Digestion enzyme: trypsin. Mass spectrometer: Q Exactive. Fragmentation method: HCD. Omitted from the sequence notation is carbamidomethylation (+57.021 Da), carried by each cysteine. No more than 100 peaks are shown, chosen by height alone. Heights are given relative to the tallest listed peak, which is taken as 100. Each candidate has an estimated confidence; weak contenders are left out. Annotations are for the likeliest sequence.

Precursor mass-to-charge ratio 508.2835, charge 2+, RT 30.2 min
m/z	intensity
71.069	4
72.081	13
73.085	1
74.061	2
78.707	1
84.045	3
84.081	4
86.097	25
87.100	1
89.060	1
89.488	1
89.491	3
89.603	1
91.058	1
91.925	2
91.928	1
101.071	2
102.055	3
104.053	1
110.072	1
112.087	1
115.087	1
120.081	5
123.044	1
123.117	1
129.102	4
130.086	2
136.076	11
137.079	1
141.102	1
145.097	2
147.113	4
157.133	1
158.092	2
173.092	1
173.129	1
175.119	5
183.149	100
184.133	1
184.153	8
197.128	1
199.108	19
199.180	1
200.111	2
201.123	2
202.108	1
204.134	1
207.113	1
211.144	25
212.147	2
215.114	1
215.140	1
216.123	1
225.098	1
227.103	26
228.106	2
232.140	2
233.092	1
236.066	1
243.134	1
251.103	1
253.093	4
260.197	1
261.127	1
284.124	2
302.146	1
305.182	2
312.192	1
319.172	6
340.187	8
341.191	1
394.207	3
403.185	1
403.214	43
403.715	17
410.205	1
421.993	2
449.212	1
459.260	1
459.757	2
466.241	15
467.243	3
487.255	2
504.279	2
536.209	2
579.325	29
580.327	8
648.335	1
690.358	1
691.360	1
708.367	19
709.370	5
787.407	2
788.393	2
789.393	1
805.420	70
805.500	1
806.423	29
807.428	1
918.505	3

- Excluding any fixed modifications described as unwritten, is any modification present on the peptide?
  No, none to report.

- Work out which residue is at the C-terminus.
  Residue: arginine (R).

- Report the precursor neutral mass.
  That works out to 1014.552 Da: (m/z − 1.00728) × 2.

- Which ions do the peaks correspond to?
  [(175.119, "y1 +R"), (232.140, "y2 +G"), (319.172, "y3 +S"), (466.241, "y4 +F"), (579.325, "y5 +L"), (708.367, "y6 +E"), (805.420, "y7 +P"), (403.214, "y7^2"), (918.505, "y8 +L"), (459.757, "y8^2"), (211.144, "b2 +PL"), (158.092, "y1-NH3"), (215.114, "y2-NH3"), (302.146, "y3-NH3"), (449.212, "y4-NH3"), (690.358, "y6-H2O"), (787.407, "y7-H2O"), (788.393, "y7-NH3"), (394.207, "y7-H2O^2"), (183.149, "a2"), (199.108, "PE-CO internal"), (215.140, "EL-CO internal"), (227.103, "PE internal"), (243.134, "EL internal"), (340.187, "LPE internal"), (487.255, "PELF internal"), (84.045, "Imm-E-H2O"), (86.097, "Imm-L/I"), (102.055, "Imm-E"), (112.087, "Imm-R-NH3"), (120.081, "Imm-F"), (87.100, "Imm-L/I+i"), (184.153, "a2+i"), (200.111, "PE-CO internal+i"), (212.147, "b2+i"), (228.106, "PE internal+i"), (341.191, "LPE internal+i"), (403.715, "y7^2+i"), (467.243, "y4+i"), (580.327, "y5+i"), (691.360, "y6-H2O+i"), (709.370, "y6+i"), (789.393, "y7-NH3+i"), (806.423, "y7+i"), (807.428, "y7+2i")]

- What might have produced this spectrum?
  PLPELFSGR (confidence 99%)

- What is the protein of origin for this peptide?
  Putative 3,4-dihydroxyphenylacetate 2,3-dioxygenase (COPRO5265_0525, B5Y7Y6, Coprothermobacter proteolyticus), residues 32 to 40.

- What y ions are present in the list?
  y1, y2, y3, y4, y5, y6, y7 and y8.